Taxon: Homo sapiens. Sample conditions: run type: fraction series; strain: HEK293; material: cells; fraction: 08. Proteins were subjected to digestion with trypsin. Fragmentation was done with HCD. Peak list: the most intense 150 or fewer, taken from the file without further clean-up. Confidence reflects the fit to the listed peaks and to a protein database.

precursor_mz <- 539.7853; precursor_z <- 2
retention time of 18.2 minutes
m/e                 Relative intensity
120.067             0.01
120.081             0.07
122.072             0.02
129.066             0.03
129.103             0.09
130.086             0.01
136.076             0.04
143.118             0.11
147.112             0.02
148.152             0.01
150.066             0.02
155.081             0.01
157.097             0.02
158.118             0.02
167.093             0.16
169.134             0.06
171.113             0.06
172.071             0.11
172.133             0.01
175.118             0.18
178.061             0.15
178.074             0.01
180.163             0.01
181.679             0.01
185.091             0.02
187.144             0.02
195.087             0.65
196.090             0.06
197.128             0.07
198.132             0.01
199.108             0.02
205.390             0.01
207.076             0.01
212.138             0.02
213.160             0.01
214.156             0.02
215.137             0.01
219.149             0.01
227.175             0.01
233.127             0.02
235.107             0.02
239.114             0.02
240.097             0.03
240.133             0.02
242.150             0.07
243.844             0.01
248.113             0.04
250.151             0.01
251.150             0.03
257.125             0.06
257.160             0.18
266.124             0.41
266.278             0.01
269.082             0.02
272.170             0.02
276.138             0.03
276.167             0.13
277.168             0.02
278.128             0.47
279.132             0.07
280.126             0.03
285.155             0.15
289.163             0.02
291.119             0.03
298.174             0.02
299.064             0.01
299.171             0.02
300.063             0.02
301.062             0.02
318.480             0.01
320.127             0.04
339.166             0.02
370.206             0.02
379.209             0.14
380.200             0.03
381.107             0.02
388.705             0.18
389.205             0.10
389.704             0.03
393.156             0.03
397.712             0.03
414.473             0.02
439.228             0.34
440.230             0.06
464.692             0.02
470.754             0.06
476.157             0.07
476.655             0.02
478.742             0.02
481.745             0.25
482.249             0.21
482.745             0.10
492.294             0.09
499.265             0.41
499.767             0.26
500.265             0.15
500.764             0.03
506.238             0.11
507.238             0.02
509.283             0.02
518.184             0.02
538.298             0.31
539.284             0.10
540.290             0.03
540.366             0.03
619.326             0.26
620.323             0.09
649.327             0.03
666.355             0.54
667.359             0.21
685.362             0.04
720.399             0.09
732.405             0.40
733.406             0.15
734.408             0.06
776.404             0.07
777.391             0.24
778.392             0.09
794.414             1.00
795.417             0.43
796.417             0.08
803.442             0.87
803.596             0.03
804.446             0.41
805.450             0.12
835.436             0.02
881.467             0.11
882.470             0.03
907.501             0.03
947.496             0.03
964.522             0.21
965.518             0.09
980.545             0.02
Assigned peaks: y1 +R at 175.118, y2 +T at 276.167, y3 +Y at 439.228, y5 +QV at 666.355, y6 +Q at 794.414, y6++ at 397.712, y7 +I at 907.501, y8 +G at 964.522, b2 +[+43.0058]-AG at 172.071, b3 +I at 285.155, y5-NH3 at 649.327, y6-H2O at 776.404, y6-NH3 at 777.391, y6-H2O++ at 388.705, y8-NH3 at 947.496, a3 at 257.160, GIQ internal at 299.171, IQQ internal at 370.206, imm(Y) at 136.076, y2 isotope at 277.168, y6-H2O++ isotope at 389.205, y6-H2O++ 2nd isotope at 389.704, y3 isotope at 440.230, y5 isotope at 667.359, y6-NH3 isotope at 778.392, y6 isotope at 795.417, y6 2nd isotope at 796.417, y8 isotope at 965.518
Candidates, best first:
- [+43.0058]-AGIQQVYTR (confidence 0.99)
Modifications: carbamylation on the N-terminus
Share of listed intensity explained: 35%
From protein: Cullin-1 (CUL1, Q13616)
Position in protein: 26-34
Organism: Homo sapiens
Observed mass: 1077.556 Da
Residues whose order the peaks leave open: Q5-V6